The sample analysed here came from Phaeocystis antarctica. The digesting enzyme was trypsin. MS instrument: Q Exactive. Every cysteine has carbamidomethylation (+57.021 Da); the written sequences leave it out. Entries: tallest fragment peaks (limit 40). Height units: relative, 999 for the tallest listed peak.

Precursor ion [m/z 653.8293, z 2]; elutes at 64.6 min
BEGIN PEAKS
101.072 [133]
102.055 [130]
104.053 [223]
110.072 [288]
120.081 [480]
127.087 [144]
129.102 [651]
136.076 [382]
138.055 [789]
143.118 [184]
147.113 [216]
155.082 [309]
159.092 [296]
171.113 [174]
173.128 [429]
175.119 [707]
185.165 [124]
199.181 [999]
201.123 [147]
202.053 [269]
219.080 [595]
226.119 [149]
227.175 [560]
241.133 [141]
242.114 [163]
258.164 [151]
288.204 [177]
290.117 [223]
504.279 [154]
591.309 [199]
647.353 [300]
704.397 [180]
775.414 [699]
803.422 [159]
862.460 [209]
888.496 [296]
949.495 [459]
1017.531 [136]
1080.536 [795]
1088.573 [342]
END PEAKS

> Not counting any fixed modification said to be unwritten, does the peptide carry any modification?
Yep: oxidation on M2.

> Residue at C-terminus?
R (arginine).

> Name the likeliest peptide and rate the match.
AM[+15.9949]AELGAPFLDR
Posterior probability: 99%
Competing matches: none close

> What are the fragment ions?
175.12 y1, 775.41 y7, 219.08 b2, 120.08 F immonium, 1088.57 y10, 155.08 b2-CH4SO, 647.35 y5, 888.50 y8, 290.12 b3, 104.05 M immonium, 226.12 b3-CH4SO, 1017.53 y9, 102.06 E immonium
Apparently also in the isolation window: IIMSSALSSELR/2 at m/z 653.86, with 227.18 b2, 288.20 y2, 504.28 y4, 591.31 y5, 704.40 y6, 862.46 y8, 949.50 y9, 1080.54 y10